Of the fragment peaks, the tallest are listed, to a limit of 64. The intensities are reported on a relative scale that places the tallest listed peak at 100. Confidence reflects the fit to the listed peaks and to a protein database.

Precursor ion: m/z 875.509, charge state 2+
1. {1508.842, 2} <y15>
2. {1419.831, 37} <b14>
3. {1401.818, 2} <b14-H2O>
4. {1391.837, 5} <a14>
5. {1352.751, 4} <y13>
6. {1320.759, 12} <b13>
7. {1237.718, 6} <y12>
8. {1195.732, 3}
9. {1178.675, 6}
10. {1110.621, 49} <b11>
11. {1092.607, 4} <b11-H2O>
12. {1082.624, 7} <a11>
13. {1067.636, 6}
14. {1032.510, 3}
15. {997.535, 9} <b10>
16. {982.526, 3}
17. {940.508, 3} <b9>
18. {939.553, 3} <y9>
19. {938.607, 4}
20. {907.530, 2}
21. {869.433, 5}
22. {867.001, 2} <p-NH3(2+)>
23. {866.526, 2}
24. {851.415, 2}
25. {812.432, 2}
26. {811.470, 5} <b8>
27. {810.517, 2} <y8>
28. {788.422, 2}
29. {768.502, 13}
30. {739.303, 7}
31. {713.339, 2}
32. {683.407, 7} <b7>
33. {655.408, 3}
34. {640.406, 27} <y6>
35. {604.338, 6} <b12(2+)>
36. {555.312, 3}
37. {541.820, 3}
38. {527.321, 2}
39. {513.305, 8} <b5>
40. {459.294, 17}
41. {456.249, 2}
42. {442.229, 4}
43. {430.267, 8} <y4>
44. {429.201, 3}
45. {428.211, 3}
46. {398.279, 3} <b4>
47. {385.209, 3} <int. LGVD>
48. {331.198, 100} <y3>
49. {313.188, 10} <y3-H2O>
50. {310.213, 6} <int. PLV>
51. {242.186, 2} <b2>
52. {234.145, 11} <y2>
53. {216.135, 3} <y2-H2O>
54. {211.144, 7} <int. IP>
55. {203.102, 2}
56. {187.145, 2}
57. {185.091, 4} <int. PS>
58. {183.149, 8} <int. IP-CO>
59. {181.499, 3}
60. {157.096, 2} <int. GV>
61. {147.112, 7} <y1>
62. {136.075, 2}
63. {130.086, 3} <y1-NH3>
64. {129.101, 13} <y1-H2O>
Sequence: KLGVDGIQEGIPLVPSK [0.99]
Modifications: none; Molecular formula: C79H136N20O24; Share of listed intensity explained: 78%; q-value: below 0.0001; Observed mass: 1749.003 Da; Residues whose order the peaks leave open: K1-L2, G3-V4, G6-I7

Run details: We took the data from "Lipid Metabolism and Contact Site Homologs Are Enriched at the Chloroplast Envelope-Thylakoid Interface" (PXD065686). In terms of species, the sample is from Lathyrus oleraceus. Experimental condition: material: chloroplast membrane fraction; extract: sucrose gradient membrane fraction, in-gel tryptic digest. Digest: trypsin. Note that the instrument was Orbitrap Eclipse.